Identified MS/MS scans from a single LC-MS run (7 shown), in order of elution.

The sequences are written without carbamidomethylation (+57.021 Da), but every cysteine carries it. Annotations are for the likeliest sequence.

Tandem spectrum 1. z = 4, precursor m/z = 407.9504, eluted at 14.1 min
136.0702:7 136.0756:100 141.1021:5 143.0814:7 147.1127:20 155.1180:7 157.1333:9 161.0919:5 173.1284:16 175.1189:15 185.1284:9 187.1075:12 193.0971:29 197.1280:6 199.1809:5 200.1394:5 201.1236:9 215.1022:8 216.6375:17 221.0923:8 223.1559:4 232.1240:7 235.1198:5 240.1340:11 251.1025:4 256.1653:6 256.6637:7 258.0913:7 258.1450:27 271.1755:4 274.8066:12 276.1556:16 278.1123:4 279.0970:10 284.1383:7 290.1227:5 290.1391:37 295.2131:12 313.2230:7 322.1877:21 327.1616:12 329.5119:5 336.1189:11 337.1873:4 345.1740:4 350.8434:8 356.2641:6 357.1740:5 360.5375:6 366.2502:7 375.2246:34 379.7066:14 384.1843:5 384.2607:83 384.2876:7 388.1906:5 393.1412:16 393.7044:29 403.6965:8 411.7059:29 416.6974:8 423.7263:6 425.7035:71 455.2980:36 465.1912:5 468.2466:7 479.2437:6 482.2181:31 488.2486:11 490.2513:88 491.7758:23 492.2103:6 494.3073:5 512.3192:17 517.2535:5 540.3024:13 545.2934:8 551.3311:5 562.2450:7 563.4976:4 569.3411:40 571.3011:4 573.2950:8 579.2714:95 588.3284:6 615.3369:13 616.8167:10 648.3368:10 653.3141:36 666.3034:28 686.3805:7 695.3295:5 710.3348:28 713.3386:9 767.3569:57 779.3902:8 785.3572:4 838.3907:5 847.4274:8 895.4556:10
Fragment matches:
579.2714	y4+
425.7035	b7++
290.1391	y4++
482.2181	y3+
666.3034	y5+
322.1877	y2+
175.1189	y1+
713.3386	b6+
350.8434	b9+++
403.6965	prec-NH3++++
779.3902	y6+
416.6974	b7-H2O++
284.1383	b7+++
562.2450	y4-NH3+
357.1740	b6++
517.2535	b9-NH3++
695.3295	b6-H2O+
465.1912	y3-NH3+
Assignment: HKNM(ox)SVHLSPCFR 0.99
Modifications: oxidation on M4 | Calculated mass: 1627.7712 Da | From protein: Small ribosomal subunit protein uS17 (RPS11, P62280)
Probably mixed in: KALAAGGYDVEK (3+, m/z 407.89): y1+ 147.1127, b2+ 200.1394, y2+ 276.1556, b3+ 313.2230, y3+ 375.2246, b4+ 384.2607, b5+ 455.2980, y4+ 490.2513, b6+ 512.3192, b7+ 569.3411, y5+ 653.3141, y6+ 710.3348, y7+ 767.3569, y8+ 838.3907, b9+ 847.4274

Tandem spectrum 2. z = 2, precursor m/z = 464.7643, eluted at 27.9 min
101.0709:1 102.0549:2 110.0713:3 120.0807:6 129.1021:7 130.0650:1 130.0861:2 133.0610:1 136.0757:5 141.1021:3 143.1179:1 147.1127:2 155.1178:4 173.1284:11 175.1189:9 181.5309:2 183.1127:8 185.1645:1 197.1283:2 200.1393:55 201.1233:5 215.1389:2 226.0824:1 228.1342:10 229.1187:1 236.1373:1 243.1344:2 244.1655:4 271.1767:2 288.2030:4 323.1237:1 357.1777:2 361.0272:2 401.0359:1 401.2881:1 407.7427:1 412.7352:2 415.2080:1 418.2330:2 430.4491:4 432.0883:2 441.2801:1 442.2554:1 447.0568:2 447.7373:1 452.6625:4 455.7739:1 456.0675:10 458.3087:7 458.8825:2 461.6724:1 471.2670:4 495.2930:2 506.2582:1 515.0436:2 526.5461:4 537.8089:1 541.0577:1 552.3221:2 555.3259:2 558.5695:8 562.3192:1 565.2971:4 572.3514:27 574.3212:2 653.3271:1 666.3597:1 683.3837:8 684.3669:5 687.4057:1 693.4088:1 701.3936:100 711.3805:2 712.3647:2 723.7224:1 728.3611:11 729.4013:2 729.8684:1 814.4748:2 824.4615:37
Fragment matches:
701.3936	y6+
200.1393	a2+
572.3514	y5+
228.1342	b2+
175.1189	y1+
683.3837	y6-H2O+
458.3087	y4+
684.3669	y6-NH3+
288.2030	y2+
102.0549	imm. E
814.4748	y7+
215.1389	int IE-CO
357.1777	b3+
555.3259	y5-NH3+
271.1767	y2-NH3+
243.1344	int IE
407.7427	y7++
401.2881	y3+
441.2801	y4-NH3+
Assignment: NIENGLIR 0.99
Modifications: none | Calculated mass: 927.5138 Da | From protein: Bromodomain-containing protein 8 (BRD8, Q9H0E9)

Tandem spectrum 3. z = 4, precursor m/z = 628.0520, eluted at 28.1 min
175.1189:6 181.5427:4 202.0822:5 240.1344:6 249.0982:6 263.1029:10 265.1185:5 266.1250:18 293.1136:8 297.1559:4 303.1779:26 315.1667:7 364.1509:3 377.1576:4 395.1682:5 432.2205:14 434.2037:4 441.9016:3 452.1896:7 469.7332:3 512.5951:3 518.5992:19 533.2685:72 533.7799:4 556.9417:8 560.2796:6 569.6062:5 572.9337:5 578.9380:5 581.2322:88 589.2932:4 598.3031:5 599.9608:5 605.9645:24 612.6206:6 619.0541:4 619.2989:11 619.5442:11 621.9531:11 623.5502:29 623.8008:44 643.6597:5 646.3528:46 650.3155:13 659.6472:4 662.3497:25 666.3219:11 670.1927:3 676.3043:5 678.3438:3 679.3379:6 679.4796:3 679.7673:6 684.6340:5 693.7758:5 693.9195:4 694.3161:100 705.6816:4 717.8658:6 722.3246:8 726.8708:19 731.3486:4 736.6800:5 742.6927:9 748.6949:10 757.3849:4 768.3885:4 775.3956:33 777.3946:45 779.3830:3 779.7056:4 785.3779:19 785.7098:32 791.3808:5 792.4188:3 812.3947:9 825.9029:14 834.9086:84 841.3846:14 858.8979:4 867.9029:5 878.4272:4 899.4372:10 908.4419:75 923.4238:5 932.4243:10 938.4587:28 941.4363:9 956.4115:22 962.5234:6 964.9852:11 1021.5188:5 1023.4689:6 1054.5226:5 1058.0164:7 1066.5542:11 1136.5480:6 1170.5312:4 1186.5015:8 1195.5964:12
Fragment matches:
694.3161	b6+
581.2322	b5+
834.9086	y13++
908.4419	y14++
533.2685	y4+
646.3528	y5+
777.3946	y12++
623.8008	prec-NH3++++
775.3956	y6+
623.5502	prec-H2O++++
938.4587	y7+
303.1779	y2+
662.3497	y10++
605.9645	y14+++
956.4115	b8+
518.5992	y12+++
726.8708	y11++
266.1250	b2+
841.3846	b7+
432.2205	y3+
825.9029	y13-H2O++
1195.5964	y9+
964.9852	y15++
666.3219	a6+
621.9531	b15+++
1066.5542	y8+
932.4243	b15++
748.6949	y18+++
899.4372	y14-H2O++
263.1029	int FD
722.3246	b12++
556.9417	y13+++
293.1136	int YE
1186.5015	b10+
1058.0164	y17++
452.1896	b4+
315.1667	y5-NH3++
717.8658	y11-H2O++
249.0982	b2-NH3+
175.1189	y1+
643.6597	y15+++
791.3808	y19+++
598.3031	y9++
676.3043	b6-H2O+
923.4238	b15-H2O++
265.1185	int YE-CO
578.9380	b14+++
395.1682	b3+
867.9029	b14++
589.2932	y9-H2O++
659.6472	b16+++
768.3885	y12-H2O++
757.3849	y6-H2O+
377.1576	b3-H2O+
705.6816	y17+++
858.8979	b14-H2O++
533.7799	y8++
441.9016	y10+++
364.1509	int FDT
469.7332	y7++
Assignment: HQEGEIFDTEKEKYEITEQR 0.99
Modifications: none | Calculated mass: 2508.1769 Da | From protein: Large ribosomal subunit protein eL6 (RPL6, Q02878)

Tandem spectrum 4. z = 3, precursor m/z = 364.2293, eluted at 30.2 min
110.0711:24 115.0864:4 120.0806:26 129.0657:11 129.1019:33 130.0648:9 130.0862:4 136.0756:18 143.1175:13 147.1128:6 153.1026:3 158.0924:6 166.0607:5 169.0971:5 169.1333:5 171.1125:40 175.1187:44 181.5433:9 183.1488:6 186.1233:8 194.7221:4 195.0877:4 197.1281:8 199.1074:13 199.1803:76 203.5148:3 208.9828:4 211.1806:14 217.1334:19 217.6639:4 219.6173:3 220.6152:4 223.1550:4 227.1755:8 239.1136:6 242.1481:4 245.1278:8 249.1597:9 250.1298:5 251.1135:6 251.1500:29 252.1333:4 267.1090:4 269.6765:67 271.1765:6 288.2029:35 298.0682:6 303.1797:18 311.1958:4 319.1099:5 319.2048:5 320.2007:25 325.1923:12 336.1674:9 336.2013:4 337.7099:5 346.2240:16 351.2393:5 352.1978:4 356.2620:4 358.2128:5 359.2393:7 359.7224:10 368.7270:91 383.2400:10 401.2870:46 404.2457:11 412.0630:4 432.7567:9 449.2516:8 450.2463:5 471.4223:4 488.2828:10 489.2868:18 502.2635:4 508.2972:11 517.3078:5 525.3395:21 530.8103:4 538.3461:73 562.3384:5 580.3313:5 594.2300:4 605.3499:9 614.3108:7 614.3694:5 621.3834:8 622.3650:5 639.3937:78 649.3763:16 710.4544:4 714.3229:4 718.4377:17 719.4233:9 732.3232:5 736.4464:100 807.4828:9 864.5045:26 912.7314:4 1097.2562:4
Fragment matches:
736.4464	y6+
368.7270	y6++
639.3937	y5+
199.1803	a2+
538.3461	y4+
269.6765	y4++
401.2870	y3+
175.1187	y1+
171.1125	int LG
288.2029	y2+
251.1500	int HI
864.5045	y8+
320.2007	y5++
110.0711	imm. H
718.4377	y6-H2O+
143.1175	int LG-CO
199.1074	int PT
404.2457	y7++
129.0657	int GA
359.7224	y6-H2O++
432.7567	y8++
336.1674	int PTH
807.4828	y7+
719.4233	y6-NH3+
227.1755	b2+
449.2516	int PTHI
621.3834	y5-H2O+
158.0924	y1-NH3+
239.1136	int TH
271.1765	y2-NH3+
622.3650	y5-NH3+
562.3384	int PTHIL
169.0971	int AP
223.1550	int HI-CO
352.1978	int THI
311.1958	y5-H2O++
242.1481	int LGA
Assignment: LLGAPTHILR 0.99
Modifications: none | Calculated mass: 1089.6659 Da | From protein: Mediator of RNA polymerase II transcription subunit 14 (MED14, O60244)

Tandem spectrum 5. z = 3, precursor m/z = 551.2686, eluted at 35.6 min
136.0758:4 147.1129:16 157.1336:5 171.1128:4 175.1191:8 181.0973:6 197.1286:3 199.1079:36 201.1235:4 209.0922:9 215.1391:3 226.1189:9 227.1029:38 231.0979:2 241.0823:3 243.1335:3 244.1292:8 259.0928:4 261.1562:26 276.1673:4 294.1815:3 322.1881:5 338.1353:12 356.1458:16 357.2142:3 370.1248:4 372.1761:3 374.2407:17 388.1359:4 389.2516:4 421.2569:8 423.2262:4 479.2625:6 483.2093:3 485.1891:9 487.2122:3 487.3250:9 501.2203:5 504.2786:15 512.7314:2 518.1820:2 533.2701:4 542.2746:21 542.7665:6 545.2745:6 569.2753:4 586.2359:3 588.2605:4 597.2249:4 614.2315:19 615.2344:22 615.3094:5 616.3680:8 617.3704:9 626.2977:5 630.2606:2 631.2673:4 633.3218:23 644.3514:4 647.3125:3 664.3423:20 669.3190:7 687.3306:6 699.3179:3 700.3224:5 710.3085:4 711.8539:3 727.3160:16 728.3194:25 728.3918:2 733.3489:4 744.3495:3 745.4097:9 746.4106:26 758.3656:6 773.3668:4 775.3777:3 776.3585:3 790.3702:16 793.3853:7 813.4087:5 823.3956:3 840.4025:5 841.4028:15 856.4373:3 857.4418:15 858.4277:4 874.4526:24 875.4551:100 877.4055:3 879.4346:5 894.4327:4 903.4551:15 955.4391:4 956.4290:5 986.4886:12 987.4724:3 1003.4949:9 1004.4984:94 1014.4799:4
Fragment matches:
664.3423	y5+
841.4028	b8-H2O+
421.2569	y3+
175.1191	y1+
793.3853	y6+
669.3190	b6-H2O+
687.3306	b6+
758.3656	b7+
322.1881	y2+
894.4327	y7+
588.2605	b5+
533.2701	y4-NH3+
776.3585	y6-NH3+
647.3125	y5-NH3+
877.4055	y7-NH3+
487.2122	b4+
775.3777	y6-H2O+
Assignment: MFHATVATENEVFR 0.90
Modifications: none | Calculated mass: 1650.7824 Da | From protein: Gamma-interferon-inducible protein 16 (IFI16, Q16666)

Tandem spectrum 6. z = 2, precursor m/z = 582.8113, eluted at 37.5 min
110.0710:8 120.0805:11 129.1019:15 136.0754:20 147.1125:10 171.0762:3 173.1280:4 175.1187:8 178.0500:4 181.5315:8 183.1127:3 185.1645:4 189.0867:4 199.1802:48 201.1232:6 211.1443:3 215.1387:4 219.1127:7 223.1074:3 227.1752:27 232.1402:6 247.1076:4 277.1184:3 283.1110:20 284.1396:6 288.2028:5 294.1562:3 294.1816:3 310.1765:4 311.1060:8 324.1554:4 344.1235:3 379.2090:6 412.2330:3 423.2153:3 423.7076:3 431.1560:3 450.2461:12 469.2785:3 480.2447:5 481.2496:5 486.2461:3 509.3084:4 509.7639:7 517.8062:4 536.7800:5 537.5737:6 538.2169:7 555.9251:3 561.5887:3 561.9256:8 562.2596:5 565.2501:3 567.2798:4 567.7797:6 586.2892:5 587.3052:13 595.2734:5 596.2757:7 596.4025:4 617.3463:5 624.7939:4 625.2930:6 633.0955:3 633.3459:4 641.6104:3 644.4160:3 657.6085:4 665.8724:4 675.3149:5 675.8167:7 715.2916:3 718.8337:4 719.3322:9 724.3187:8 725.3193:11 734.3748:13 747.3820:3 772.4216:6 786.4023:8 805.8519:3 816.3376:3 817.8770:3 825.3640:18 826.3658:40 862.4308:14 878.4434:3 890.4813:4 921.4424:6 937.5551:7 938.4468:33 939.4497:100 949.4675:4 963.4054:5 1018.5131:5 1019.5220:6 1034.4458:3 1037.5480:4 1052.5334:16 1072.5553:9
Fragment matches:
199.1802	a2+
938.4468	y8+
227.1752	b2+
825.3640	y7+
129.1019	y1-H2O+
120.0805	imm. F
147.1125	y1+
724.3187	y6+
1019.5220	b9+ isotope
595.2734	y5+
1018.5131	b9+
480.2447	y4+
294.1816	y2+
Assignment: IIITEDGEFK 0.99
Modifications: none | Calculated mass: 1163.6074 Da | From protein: DNA-directed RNA polymerase II subunit RPB1 (POLR2A, P24928)
Probably mixed in: M(ox)YSTDDGVQFHAFGR (3+, m/z 582.92): y1+ 175.1187, y2+ 232.1402, b2+ 311.1060, y3+ 379.2090, y4+ 450.2461, y5+ 587.3052, y6+ 734.3748, y7+ 862.4308

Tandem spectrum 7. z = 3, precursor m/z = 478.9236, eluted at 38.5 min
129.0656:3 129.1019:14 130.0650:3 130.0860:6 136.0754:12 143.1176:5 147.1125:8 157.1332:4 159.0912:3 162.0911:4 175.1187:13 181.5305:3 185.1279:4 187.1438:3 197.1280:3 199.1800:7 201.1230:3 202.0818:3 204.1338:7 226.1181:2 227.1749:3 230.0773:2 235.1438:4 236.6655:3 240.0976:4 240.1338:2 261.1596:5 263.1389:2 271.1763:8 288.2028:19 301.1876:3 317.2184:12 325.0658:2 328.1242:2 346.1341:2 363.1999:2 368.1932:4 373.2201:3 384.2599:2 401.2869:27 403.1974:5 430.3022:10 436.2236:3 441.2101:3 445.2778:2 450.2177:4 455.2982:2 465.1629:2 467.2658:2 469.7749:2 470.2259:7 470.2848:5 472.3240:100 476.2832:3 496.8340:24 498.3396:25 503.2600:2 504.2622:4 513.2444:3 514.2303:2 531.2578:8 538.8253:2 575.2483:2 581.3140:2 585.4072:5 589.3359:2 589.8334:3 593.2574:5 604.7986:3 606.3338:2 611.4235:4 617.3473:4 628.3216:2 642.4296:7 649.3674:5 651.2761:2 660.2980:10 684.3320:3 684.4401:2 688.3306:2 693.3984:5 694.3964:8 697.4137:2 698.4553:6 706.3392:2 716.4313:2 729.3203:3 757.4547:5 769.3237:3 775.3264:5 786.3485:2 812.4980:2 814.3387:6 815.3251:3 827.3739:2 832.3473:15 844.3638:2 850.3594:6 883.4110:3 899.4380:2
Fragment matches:
472.3240	y4+
401.2869	y3+
288.2028	y2+
832.3473	b7-H2O+
175.1187	y1+
136.0754	imm. Y
660.2980	b5-H2O+
531.2578	b4-H2O+
271.1763	y2-NH3+
642.4296	y6+
199.1800	int LL-CO
850.3594	b7+
757.4547	y7+
585.4072	y5+
775.3264	b6-H2O+
157.1332	int IA-CO
368.1932	b3-H2O+
240.0976	b2-H2O+
185.1279	int IA
236.6655	y4++
227.1749	int LL
589.8334	y10++ isotope
455.2982	y4-NH3+
384.2599	y3-NH3+
589.3359	y10++
465.1629	int YEDG
Assignment: EQKYEDGIALLR 0.99
Modifications: none | Calculated mass: 1433.7514 Da | From protein: Anaphase-promoting complex subunit 7 (ANAPC7, Q9UJX3)

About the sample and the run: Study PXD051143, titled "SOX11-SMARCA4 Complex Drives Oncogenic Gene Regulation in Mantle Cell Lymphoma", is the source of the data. Sample source (organism): Homo sapiens. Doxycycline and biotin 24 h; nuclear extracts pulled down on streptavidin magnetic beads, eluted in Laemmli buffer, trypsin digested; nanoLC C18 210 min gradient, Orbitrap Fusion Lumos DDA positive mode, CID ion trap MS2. The sample: strain: JVM2; material: nuclear protein extract; genotype: BioID2 only (control); treatment: doxycycline 0.1 ug/mL and biotin 50 uM; time: 24 h; extract: streptavidin pull-down of biotinylated proteins. Proteins were proteolysed with trypsin. Fragmentation by HCD; spectra measured on Orbitrap Fusion Lumos.